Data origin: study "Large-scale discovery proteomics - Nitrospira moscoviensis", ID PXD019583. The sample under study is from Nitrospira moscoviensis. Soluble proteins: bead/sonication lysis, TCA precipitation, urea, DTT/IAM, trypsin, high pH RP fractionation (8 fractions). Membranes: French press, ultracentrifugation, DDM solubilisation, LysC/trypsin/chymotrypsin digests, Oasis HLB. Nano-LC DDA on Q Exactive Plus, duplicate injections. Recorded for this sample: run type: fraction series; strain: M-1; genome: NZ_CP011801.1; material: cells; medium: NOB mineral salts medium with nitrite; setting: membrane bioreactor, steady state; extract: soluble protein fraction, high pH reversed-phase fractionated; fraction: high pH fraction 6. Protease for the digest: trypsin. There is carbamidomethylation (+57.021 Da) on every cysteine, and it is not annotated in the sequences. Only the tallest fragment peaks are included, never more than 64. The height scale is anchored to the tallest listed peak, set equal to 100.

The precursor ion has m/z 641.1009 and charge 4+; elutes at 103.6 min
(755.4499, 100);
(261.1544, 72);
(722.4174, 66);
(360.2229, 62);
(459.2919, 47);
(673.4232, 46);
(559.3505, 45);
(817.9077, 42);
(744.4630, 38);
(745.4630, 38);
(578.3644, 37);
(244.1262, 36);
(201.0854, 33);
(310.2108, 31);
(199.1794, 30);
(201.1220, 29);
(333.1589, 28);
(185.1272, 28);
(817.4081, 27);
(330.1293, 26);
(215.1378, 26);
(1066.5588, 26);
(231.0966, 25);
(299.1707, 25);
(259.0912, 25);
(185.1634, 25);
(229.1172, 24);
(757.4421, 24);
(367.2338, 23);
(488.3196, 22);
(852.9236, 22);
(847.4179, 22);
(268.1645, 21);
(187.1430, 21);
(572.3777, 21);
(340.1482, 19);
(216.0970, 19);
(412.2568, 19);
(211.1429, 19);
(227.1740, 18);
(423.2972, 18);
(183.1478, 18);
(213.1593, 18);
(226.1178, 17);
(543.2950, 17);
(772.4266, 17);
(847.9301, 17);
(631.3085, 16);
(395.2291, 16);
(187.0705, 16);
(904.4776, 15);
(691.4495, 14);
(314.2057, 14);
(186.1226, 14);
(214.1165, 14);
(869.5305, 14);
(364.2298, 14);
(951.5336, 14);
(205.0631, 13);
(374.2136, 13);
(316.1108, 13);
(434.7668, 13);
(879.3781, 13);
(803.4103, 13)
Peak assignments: 261.1544 (y(2) +NK); 360.2229 (y(3) +V); 459.2919 (y(4) +V); 572.3777 (y(5) +L); 673.4232 (y(6) +T); 744.4630 (y(7) +A); 847.4179 (y(16)^2+); 205.0631 (b(2) +M[Oxidation]G); 333.1589 (b(3) +K); 543.2950 (b(5) +PL); 755.4499 (b(7) +VI); 434.7668 (b(8)^2+ +I); 817.4081 (b(15)^2+); 852.9236 (b(16)^2+ +A); 244.1262 (y(2)-NH3); 803.4103 (y(15)-NH3^2+); 578.3644 (b(6)-CH4SO); 691.4495 (b(7)-CH4SO); 310.2108 (internal PLV); 314.2057 (internal TLV); 330.1293 (internal AEE); 423.2972 (internal PLVI); 817.9077 (b(15)^2+ iso1)
Leading candidate: M[Oxidation]GKPLVIIAEEVEGEALATLVVNK and a sodium ion in place of a proton (+21.982 Da), position not fixed by the fragments (0.90)